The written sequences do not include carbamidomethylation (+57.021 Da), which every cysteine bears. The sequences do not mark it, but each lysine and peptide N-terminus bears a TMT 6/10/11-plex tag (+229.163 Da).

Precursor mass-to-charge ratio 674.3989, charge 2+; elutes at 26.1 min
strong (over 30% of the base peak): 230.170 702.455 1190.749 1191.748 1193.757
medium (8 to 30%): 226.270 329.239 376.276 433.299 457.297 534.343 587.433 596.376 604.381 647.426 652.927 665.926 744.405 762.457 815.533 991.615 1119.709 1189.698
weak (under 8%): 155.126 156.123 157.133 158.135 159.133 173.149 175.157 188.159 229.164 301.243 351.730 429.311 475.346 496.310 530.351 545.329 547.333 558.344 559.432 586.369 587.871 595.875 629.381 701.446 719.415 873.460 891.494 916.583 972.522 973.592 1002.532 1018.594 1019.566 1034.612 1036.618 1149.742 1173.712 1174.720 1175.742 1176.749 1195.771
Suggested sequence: VQTAN[Deamidated]EVK
Match probability: 99%
Other candidates: nothing close
PTMs: deamidation on N5
Matched intensity: 26%
Backbone bonds with an ion: 7 of 7
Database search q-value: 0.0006
Source protein: Kinesin-1 heavy chain (KIF5B, P33176)
Residues: 691-698
Observed mass: 1346.783 Da
Stretches of unproven order: none
Fragment ions: 230.170 -> tag ion, 301.243 -> a1, 329.239 -> b1, 376.276 -> y1, 457.297 -> b2, 475.346 -> y2, 530.351 -> a3, 558.344 -> b3, 586.369 -> y3-H2O, 604.381 -> y3, 629.381 -> b4, 719.415 -> y4, 744.405 -> b5, 873.460 -> b6, 891.494 -> y6, 972.522 -> b7, 1002.532 -> y7-NH3, 1019.566 -> y7

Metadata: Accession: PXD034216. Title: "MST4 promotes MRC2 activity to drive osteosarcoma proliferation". Sample: Homo sapiens. The sample: strain: SaOS-2; material: osteosarcoma cells; tmt mix: MST4 overexpression and empty vector control, three replicates each. Cleaved with trypsin. Precursors were fragmented using HCD; instrument: Orbitrap Fusion.